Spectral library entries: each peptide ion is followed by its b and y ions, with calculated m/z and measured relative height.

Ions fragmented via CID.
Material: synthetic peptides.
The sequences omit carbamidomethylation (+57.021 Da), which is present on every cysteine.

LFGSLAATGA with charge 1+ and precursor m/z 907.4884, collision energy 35
[818.441]=61 [b9]
[794.404]=7 [y9]
[761.419]=100 [b8]
[660.372]=100 [b7]
[647.336]=23 [y8]
[590.314]=7 [y7]
[589.334]=41 [b6]
[518.297]=9 [b5]
[503.282]=7 [y6]
[405.213]=2 [b4]
[390.198]=7 [y5]

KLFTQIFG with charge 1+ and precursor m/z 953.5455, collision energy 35
[878.513]=72 [b7]
[825.451]=2 [y7]
[731.445]=100 [b6]
[712.366]=2 [y6]
[618.361]=15 [b5]
[565.298]=7 [y5]
[490.302]=18 [b4]
[389.255]=5 [b3]

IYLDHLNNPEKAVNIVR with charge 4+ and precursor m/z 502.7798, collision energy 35
[683.894]=1 [y12^2+]
[671.420]=1 [y6]
[632.343]=45 [y16^3+]
[627.352]=2 [y11^2+]
[577.988]=100 [y15^3+]
[570.330]=2 [y10^2+]
[540.777]=7 [b9^2+]
[513.309]=3 [y9^2+]
[492.251]=2 [b8^2+]
[470.245]=2 [b12^3+]
[435.229]=1 [b7^2+]
[342.542]=3 [y9^3+]
[277.155]=6 [b2]

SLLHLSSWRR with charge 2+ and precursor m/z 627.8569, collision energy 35
[1167.675]=40 [y9]
[1080.595]=100 [b9]
[1054.590]=7 [y8]
[941.506]=13 [y7]
[924.494]=53 [b8]
[804.448]=33 [y6]
[738.414]=73 [b7]
[691.363]=33 [y5]
[651.382]=20 [b6]
[604.331]=67 [y4]
[584.341]=20 [y9^2+]
[564.350]=100 [b5]
[540.801]=13 [b9^2+]
[527.799]=73 [y8^2+]
[517.299]=53 [y3]
[471.257]=80 [y7^2+]
[462.751]=60 [b8^2+]
[451.266]=60 [b4]
[369.711]=13 [b7^2+]
[331.220]=20 [y2]
[314.207]=7 [b3]
[201.123]=13 [b2]

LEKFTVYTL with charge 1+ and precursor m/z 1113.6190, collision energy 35
[1000.535]=2 [y8]
[982.524]=98 [b8]
[881.477]=92 [b7]
[871.492]=25 [y7]
[743.397]=4 [y6]
[718.413]=100 [b6]
[619.345]=14 [b5]
[596.329]=1 [y5]
[518.297]=12 [b4]
[371.229]=2 [b3]

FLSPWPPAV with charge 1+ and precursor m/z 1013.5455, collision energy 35
[896.466]=37 [b8]
[825.429]=1 [b7]
[753.393]=36 [y7]
[728.377]=7 [b6]
[666.361]=53 [y6]
[631.324]=4 [b5]
[569.308]=5 [y5]
[383.229]=100 [y4]
[286.176]=1 [y3]

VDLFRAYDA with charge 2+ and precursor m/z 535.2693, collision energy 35
[980.484]=2 [b8]
[970.463]=5 [y8]
[865.457]=45 [b7]
[855.436]=38 [y7]
[742.352]=30 [y6]
[702.393]=11 [b6]
[631.356]=11 [b5]
[595.283]=18 [y5]
[490.745]=100 [b8^2+]
[475.255]=8 [b4]
[439.182]=8 [y4]
[433.232]=4 [b7^2+]
[428.222]=29 [y7^2+]
[368.145]=4 [y3]
[328.187]=11 [b3]
[215.103]=16 [b2]
[205.082]=19 [y2]

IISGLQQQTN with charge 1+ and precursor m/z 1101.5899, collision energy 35
[988.506]=4 [y9]
[969.536]=100 [b9]
[875.422]=91 [y8]
[868.489]=93 [b8]
[788.390]=17 [y7]
[740.430]=60 [b7]
[731.368]=5 [y6]
[618.284]=17 [y5]
[612.372]=26 [b6]
[490.226]=17 [y4]
[484.313]=9 [b5]
[371.229]=3 [b4]
[362.167]=1 [y3]

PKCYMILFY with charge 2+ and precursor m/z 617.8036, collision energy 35
[1137.547]=1 [y8]
[1053.526]=27 [b8]
[1009.452]=3 [y7]
[906.458]=100 [b7]
[849.422]=2 [y6]
[793.374]=88 [b6]
[686.358]=5 [y5]
[680.289]=18 [b5]
[555.318]=10 [y4]
[549.249]=9 [b4]
[527.267]=55 [b8^2+]
[453.732]=4 [b7^2+]
[442.234]=26 [y3]
[397.190]=2 [b6^2+]
[386.186]=3 [b3]
[329.150]=67 [y2]
[226.155]=3 [b2]
[182.081]=5 [y1]

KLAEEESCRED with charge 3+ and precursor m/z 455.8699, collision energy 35
[795.294]=6 [y6]
[787.383]=6 [b7]
[700.351]=48 [b6]
[666.251]=91 [y5]
[619.254]=6 [y10^2+]
[616.782]=67 [b10^2+]
[579.219]=70 [y4]
[571.309]=45 [b5]
[562.712]=9 [y9^2+]
[552.261]=30 [b9^2+]
[527.193]=9 [y8^2+]
[474.211]=9 [b8^2+]
[462.672]=3 [y7^2+]
[442.266]=30 [b4]
[419.188]=33 [y3]
[398.151]=21 [y6^2+]
[394.195]=70 [b7^2+]
[350.679]=73 [b6^2+]
[333.629]=100 [y5^2+]
[313.223]=15 [b3]
[290.113]=15 [y4^2+]
[286.158]=6 [b5^2+]
[263.087]=6 [y2]
[242.186]=9 [b2]
[134.045]=6 [y1]